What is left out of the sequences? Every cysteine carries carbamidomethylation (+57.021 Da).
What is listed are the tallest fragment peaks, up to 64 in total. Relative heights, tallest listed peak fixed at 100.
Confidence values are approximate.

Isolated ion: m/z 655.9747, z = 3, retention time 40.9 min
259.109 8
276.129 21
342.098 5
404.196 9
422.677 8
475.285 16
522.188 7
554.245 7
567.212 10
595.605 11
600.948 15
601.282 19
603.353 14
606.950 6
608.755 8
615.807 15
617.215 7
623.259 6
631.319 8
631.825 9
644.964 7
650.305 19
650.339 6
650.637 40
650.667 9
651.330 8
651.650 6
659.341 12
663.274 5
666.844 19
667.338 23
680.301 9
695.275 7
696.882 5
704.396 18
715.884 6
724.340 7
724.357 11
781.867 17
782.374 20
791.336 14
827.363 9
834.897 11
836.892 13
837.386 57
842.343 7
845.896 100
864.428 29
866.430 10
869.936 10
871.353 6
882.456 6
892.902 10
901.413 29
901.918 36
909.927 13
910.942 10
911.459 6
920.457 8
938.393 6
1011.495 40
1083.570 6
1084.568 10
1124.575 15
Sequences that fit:
1. FQQDDAHIFCTQSQIK	0.99
Mods: only the fixed ones; Molecular formula: C85H128N24O28S; Error: -1.4 ppm; Cleavages seen: 12 of 15; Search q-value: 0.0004; Order not shown by the fragments: S13-K16
Peak annotations:
259.109 8 b2-NH3
276.129 21 b2
342.098 5 ?
404.196 9 b3
422.677 8 ?
475.285 16 y4
522.188 7 ?
554.245 7 ?
567.212 10 ?
595.605 11 ?
600.948 15 ?
601.282 19 ?
603.353 14 y5
606.950 6 y15+++
608.755 8 ?
615.807 15 ?
617.215 7 b5-NH3
623.259 6 b10-NH3++
631.319 8 y10++
631.825 9 y10++ isotope
644.964 7 ?
650.305 19 precursor-NH3+++
650.339 6 ?
650.637 40 precursor-NH3+++ isotope
650.667 9 ?
651.330 8 ?
651.650 6 ?
659.341 12 ?
663.274 5 ?
666.844 19 y11++
667.338 23 ?
680.301 9 ?
695.275 7 ?
696.882 5 ?
704.396 18 y6
715.884 6 ?
724.340 7 ?
724.357 11 y12++
781.867 17 y13++
782.374 20 y13++ isotope
791.336 14 ?
827.363 9 ?
834.897 11 ?
836.892 13 y14-H2O++
837.386 57 y14-NH3++
842.343 7 b7
845.896 100 y14++
864.428 29 y7
866.430 10 ?
869.936 10 ?
871.353 6 ?
882.456 6 ?
892.902 10 ?
901.413 29 b15-H2O++
901.918 36 b15-H2O++ isotope
909.927 13 y15++
910.942 10 ?
911.459 6 ?
920.457 8 ?
938.393 6 b8-NH3
1011.495 40 y8
1083.570 6 ?
1084.568 10 ?
1124.575 15 y9

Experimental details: The origin of the sample is Adineta vaga. Sample conditions: material: whole animal soluble protein extract. Digestion was done with trypsin. MS/MS acquired on timsTOF Pro.